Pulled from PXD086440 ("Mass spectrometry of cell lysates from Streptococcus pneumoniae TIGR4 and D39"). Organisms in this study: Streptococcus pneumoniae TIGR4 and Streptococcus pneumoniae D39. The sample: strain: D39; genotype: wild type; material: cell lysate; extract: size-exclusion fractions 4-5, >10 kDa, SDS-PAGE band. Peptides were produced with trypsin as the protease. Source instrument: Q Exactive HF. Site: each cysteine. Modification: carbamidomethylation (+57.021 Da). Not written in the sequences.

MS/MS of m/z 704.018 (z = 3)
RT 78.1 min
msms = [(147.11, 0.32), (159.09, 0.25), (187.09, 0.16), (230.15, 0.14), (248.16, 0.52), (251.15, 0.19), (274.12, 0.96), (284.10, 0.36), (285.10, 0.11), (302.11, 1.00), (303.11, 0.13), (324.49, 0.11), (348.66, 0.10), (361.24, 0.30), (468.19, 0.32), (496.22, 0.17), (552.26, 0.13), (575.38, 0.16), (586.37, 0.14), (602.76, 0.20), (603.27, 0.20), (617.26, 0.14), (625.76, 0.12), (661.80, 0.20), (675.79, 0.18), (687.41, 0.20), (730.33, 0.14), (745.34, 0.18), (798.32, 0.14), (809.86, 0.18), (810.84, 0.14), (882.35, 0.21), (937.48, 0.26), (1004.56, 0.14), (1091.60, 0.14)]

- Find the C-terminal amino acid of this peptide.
  Lysine [K].

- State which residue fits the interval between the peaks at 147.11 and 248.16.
  Here the gap is 101.05, a match for threonine (T) with its residue mass of 101.05.

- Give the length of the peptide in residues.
  The peptide has 18 residues.

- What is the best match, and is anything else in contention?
  DWIHTNDHSSGVWTILTK - 99%

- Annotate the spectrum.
  147.11 is y1; 159.09 is imm(W); 230.15 is y2-H2O; 248.16 is y2; 274.12 is a2; 284.10 is b2-H2O; 302.11 is b2; 361.24 is y3; 552.26 is b4; 575.38 is y5; 617.26 is b11-NH3++; 625.76 is b11++; 809.86 is b14-H2O++; 882.35 is b7; 1004.56 is y9; 1091.60 is y10

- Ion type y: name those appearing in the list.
  y1, y2, y3, y5, y9 and y10.

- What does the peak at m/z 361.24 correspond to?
  Ion: y3. m/z: 361.24. Corresponds to the last 3 residues (LTK), charge 1+.